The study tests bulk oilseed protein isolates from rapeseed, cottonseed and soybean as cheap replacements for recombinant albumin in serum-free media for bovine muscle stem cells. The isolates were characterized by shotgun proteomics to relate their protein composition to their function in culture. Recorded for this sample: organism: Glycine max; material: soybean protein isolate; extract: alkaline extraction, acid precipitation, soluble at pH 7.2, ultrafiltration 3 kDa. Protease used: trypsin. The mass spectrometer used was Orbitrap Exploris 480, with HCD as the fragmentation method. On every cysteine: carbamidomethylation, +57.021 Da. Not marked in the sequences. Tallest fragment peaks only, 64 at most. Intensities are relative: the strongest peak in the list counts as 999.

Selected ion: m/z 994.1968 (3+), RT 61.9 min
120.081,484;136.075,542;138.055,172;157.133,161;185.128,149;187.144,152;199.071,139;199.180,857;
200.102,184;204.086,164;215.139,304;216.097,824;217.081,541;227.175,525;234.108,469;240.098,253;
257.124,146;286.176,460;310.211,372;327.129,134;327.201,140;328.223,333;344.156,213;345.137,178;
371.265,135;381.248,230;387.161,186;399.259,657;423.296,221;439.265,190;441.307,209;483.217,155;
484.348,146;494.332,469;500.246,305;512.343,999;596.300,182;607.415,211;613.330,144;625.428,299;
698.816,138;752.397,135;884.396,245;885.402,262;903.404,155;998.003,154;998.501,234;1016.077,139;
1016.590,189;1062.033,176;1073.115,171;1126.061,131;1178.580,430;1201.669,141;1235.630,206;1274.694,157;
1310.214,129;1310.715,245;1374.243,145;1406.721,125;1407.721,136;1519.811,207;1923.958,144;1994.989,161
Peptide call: LITLAIPVNKPGRFESFFLSSTEAQQS - 90%
Modifications: none; Elemental formula: C136H214N34O41; Calculated monoisotopic mass: 2979.5706 Da; Share of listed intensity explained: 67%; Cleavage: one end was not made by the enzyme
Peak identities: 120.081 -> immonium F | 157.133 -> internal LA-CO | 185.128 -> internal LA | 187.144 -> internal IT-CO | 199.180 -> a2 | 200.102 -> internal AQ | 215.139 -> internal IT | 216.097 -> y2-H2O | 217.081 -> y2-NH3 | 227.175 -> b2 | 234.108 -> y2 | 257.124 -> internal QQ | 286.176 -> internal TLA | 310.211 -> b3-H2O | 328.223 -> b3 | 344.156 -> y3-H2O | 345.137 -> y3-NH3 | 381.248 -> internal AIPV | 399.259 -> internal ITLA | 423.296 -> b4-H2O | 439.265 -> internal PVNK | 441.307 -> b4 | 484.348 -> a5 | 494.332 -> b5-H2O | 512.343 -> b5 | 607.415 -> b6-H2O | 625.428 -> b6 | 1016.077 -> b18²⁺ | 1178.580 -> y21²⁺ | 1201.669 -> b22-NH3²⁺ | 1274.694 -> b23²⁺ | 1310.214 -> b24²⁺ | 1310.715 -> b24²⁺ M+1 | 1374.243 -> b25²⁺